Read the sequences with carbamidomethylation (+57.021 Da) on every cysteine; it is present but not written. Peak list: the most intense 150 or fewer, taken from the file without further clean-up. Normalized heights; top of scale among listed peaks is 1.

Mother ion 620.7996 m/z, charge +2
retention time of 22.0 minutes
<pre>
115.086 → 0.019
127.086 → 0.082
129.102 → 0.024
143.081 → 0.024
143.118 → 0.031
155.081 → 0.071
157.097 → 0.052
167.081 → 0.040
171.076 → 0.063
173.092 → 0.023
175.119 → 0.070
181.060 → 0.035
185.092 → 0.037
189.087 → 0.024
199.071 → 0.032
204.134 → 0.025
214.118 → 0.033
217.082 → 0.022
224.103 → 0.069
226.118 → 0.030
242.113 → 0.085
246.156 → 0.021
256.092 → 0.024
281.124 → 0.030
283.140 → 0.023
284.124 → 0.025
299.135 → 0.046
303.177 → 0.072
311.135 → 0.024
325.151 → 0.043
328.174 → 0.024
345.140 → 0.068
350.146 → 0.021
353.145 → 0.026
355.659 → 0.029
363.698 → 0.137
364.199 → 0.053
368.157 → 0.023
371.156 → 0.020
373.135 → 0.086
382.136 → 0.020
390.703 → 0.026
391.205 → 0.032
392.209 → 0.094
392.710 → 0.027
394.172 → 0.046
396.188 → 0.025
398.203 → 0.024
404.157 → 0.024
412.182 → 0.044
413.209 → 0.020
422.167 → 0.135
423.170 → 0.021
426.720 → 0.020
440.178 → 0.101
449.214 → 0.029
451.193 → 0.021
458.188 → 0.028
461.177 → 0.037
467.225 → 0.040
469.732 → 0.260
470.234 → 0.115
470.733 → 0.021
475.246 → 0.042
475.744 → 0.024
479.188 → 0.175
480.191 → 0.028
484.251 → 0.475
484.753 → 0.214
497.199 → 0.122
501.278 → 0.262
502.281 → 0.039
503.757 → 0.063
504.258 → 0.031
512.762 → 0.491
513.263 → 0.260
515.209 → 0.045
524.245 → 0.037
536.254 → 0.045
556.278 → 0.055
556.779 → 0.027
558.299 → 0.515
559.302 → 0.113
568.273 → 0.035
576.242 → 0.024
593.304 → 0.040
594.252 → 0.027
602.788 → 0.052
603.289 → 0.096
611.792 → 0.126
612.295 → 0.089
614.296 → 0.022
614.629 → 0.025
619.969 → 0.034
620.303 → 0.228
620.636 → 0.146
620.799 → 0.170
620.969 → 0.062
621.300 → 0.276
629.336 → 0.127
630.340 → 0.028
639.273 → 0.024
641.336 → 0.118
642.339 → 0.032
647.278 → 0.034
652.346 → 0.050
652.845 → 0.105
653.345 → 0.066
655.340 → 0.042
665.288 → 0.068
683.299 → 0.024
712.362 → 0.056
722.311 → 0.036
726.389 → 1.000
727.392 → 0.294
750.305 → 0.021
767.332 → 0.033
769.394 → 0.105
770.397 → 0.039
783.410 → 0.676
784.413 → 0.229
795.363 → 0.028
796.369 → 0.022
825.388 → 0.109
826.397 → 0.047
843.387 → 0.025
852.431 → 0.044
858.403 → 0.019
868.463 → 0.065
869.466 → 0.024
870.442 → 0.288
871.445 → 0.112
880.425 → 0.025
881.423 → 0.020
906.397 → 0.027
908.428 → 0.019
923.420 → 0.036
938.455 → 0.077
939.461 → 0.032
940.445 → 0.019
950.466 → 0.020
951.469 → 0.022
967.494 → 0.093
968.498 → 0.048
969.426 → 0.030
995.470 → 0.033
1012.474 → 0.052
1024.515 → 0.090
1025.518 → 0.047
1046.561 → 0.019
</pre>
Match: ESGPSGPAGPTGAR
P(correct): 99%
PTMs: none
Molecular formula: C50H81N17O20
Share of listed intensity explained: 64%
Bonds covered: 12 of 13
Taxon: Homo sapiens
Precursor neutral mass: 1239.585 Da
Fragment annotation: 726.389 is y8 | 783.410 is y9 | 558.299 is y6 | 512.762 is y12 2+ | 484.251 is y11 2+ | 727.392 is y8 isotope | 870.442 is y10 | 501.278 is y5 | 513.263 is y12 2+ isotope | 784.413 is y9 isotope | 484.753 is y11 2+ isotope | 620.799 is precursor 2+ | 363.698 is y8 2+ | 629.336 is y7 | 611.792 is precursor-H2O 2+ | 497.199 is b6-H2O | 559.302 is y6 isotope | 871.445 is y10 isotope | 440.178 is b5-H2O | 392.209 is y9 2+ | 967.494 is y11 | 1024.515 is y12 | 612.295 is precursor-H2O 2+ isotope | 242.113 is SGP internal | 127.086 is GP-CO internal | 303.177 is y3 | 155.081 is GP internal | 175.119 is y1 | 224.103 is SGP-H2O internal | 665.288 is b8-H2O | 503.757 is y12-H2O 2+ | 556.278 is y13 2+ | 364.199 is y8 2+ isotope | 157.097 is PS-CO internal | 968.498 is y11 isotope | 1025.518 is y12 isotope | 299.135 is GPSG internal | 515.209 is b6 | 852.431 is y10-H2O | 475.246 is y11-H2O 2+ | 167.081 is PS-H2O internal | 467.225 is PSGPAG internal | 502.281 is y5 isotope | 185.092 is PS internal | 722.311 is b9-H2O | 199.071 is b2-H2O | 504.258 is y12-H2O 2+ isotope | 226.118 is GPA internal | 458.188 is b5 | 630.340 is y7 isotope | 594.252 is b7-H2O | 556.779 is y13 2+ isotope | 392.710 is y9 2+ isotope | 353.145 is b4-H2O | 683.299 is b8 | 189.087 is a2 | 475.744 is y11-H2O 2+ isotope | 256.092 is b3-H2O | 283.140 is GPAG internal | 951.469 is y11-NH3 isotope | 217.082 is b2 | 246.156 is y2 | 371.156 is b4 | 950.466 is y11-NH3 | 426.720 is y10-H2O 2+

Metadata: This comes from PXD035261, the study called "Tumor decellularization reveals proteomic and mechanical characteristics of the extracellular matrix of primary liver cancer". The sample comes from Homo sapiens. Digestion of the proteins employed trypsin. Data were collected with HCD fragmentation on Orbitrap Fusion Lumos.